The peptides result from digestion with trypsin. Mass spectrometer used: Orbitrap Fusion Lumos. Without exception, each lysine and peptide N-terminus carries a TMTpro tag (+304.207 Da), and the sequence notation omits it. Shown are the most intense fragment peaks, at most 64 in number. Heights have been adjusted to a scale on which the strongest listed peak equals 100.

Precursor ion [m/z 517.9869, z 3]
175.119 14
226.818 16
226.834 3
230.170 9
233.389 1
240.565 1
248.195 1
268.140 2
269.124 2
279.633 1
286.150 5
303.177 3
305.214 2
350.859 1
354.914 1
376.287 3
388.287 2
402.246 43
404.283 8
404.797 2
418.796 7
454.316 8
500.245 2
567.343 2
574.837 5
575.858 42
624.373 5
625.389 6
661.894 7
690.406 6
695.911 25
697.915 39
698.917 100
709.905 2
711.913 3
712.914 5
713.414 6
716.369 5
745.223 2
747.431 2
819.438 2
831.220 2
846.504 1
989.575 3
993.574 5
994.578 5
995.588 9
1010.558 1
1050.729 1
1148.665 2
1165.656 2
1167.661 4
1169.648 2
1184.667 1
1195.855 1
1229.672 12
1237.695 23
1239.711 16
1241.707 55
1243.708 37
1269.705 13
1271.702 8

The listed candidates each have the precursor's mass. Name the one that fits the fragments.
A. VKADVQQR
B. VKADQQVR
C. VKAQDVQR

The answer is C, VKAQDVQR.

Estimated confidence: firm
Fragment ions: 175.119 [y1] | 303.177 [y2] | 402.246 [y3] | 716.369 [y6] | 1148.665 [y7] | 574.837 [y7++] | 404.283 [b1] | 418.796 [b2++] | 454.316 [b3++] | 575.858 [b5++] | 625.389 [b6++] | 286.150 [y2-NH3] | 500.245 [y4-NH3] | 567.343 [b5-NH3++] | 376.287 [a1] | 747.431 [internal KAQD] | 305.214 [whole tag]